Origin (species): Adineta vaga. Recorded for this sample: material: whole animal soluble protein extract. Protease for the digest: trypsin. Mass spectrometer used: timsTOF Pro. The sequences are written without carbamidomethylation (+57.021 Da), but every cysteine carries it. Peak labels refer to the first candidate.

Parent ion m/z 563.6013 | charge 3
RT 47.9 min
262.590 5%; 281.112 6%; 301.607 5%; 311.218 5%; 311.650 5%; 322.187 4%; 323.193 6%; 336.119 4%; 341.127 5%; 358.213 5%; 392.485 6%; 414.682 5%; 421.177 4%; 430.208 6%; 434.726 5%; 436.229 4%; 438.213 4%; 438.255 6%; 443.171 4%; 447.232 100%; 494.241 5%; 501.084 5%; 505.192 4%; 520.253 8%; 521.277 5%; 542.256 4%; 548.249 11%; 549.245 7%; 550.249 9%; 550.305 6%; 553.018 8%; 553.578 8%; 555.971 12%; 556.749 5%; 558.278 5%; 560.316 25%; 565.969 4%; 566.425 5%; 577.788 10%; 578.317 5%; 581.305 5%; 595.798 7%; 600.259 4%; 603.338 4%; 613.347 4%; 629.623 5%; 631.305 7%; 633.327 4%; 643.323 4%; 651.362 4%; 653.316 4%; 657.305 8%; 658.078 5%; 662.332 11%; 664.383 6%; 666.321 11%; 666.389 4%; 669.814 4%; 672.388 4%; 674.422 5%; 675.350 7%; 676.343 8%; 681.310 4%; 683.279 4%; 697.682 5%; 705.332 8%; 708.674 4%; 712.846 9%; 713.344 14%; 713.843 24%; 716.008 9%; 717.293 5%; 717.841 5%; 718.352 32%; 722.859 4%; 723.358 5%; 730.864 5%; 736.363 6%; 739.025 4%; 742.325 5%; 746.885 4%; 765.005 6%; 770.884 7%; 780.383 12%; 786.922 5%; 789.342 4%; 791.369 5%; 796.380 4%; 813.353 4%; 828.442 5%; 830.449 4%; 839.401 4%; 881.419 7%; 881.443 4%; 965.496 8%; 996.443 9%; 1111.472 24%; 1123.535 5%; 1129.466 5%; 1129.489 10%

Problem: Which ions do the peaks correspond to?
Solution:
447.232  y4
560.316  y5 +I
675.350  y6 +D
1123.535  y10
666.321  y12^2 +AH
722.859  y13^2 +I
780.383  y14^2 +D
736.363  b7
1129.489  b10 +YDD
430.208  y4-NH3
657.305  y12-H2O^2
713.843  y13-H2O^2
548.249  b5-H2O
718.352  b7-H2O
881.419  b8-H2O
996.443  b9-H2O
1111.472  b10-H2O
322.187  internal IAH
336.119  internal GYD
723.358  y13^2 13C

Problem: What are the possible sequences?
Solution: EDIAHLGYDDIGNTR
How sure: confident, 99%
Competing matches: -

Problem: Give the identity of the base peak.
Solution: The signal at m/z 447.232 corresponds to y4, namely the last 4 residues (GNTR), charge 1+.

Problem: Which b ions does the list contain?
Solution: b7 and b10.